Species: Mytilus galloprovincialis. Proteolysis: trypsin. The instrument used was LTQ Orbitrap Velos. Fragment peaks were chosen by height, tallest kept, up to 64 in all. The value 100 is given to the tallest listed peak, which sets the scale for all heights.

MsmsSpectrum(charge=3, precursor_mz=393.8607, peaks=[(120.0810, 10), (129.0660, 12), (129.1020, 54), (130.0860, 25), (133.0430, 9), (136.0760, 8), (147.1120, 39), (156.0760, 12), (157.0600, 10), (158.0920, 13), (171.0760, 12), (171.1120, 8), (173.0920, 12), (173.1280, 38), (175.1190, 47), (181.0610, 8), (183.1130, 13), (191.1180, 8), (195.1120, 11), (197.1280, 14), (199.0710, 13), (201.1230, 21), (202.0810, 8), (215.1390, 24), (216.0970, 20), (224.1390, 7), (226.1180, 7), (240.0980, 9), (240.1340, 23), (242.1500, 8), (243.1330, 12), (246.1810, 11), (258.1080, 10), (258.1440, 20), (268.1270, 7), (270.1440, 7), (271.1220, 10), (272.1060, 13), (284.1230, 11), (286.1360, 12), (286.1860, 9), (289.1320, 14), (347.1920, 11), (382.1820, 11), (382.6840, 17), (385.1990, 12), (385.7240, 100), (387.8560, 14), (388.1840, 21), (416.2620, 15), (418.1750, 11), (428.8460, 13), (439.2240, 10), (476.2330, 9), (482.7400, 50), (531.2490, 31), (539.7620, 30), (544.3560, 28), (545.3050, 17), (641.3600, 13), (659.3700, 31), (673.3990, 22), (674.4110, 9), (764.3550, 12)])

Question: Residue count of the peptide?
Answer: 10 residues.

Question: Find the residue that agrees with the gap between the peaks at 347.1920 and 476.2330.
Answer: The residue mass of glutamate (E) is 129.0426, which matches the gap of 129.0410.

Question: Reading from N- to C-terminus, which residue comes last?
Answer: K = lysine.

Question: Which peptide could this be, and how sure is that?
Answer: TNSIC(cam)KEAEK
Assignment confidence: 0.99

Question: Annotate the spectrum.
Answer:
m/z 129.10: y1-18
m/z 130.09: y1-17
m/z 133.04: immonium C(cam)
m/z 147.11: y1
m/z 199.07: b2-17
m/z 216.10: b2
m/z 258.14: y2-18
m/z 347.19: y3
m/z 382.68: y6^2
m/z 387.86: p-18^3
m/z 388.18: p-17^3
m/z 418.18: C(cam)KE internal
m/z 439.22: y7^2
m/z 476.23: y4
m/z 482.74: y8^2
m/z 531.25: y9-17^2
m/z 539.76: y9^2
m/z 764.36: y6

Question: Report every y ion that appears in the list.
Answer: y1, y3, y4, y6, y7, y8 and y9.

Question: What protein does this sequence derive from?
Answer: Uncharacterized protein (MGAL_10B075831, A0A8B6FBQ4), residues 51 to 60.

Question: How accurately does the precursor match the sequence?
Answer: theoretical_mz=393.8607; error=+0.1 ppm.